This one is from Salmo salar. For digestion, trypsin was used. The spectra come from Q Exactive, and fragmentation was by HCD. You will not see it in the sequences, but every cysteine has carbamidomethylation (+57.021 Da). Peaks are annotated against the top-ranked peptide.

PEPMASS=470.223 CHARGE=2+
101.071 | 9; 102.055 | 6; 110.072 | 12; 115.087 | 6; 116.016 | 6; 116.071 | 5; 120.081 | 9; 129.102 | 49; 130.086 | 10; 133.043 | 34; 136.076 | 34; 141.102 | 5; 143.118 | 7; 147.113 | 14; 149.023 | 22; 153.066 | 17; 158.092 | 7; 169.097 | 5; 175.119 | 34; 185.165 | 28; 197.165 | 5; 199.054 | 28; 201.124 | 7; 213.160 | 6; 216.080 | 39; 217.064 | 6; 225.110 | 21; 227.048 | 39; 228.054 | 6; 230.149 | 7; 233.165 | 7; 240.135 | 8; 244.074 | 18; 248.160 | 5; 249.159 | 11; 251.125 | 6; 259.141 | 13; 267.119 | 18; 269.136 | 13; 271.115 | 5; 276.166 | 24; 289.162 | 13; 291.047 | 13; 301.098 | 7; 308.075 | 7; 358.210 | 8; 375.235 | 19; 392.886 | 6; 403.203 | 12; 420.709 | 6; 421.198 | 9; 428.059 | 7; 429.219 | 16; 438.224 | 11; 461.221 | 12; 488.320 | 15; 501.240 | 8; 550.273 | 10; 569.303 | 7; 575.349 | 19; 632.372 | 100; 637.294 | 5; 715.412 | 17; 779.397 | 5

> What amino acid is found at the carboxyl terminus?
Arginine [R].

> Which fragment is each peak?
m/z 175.119: y1
m/z 276.166: y2
m/z 375.235: y3
m/z 488.320: y4
m/z 575.349: y5
m/z 632.372: y6
m/z 308.075: b2
m/z 158.092: y1-17
m/z 259.141: y2-17
m/z 358.210: y3-17
m/z 715.412: y7-64
m/z 244.074: b2-64
m/z 301.098: b3-64
m/z 133.043: a1
m/z 438.224: p-64(2+)
m/z 461.221: p-18(2+)

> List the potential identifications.
CM(+15.99)GSLVTR - secure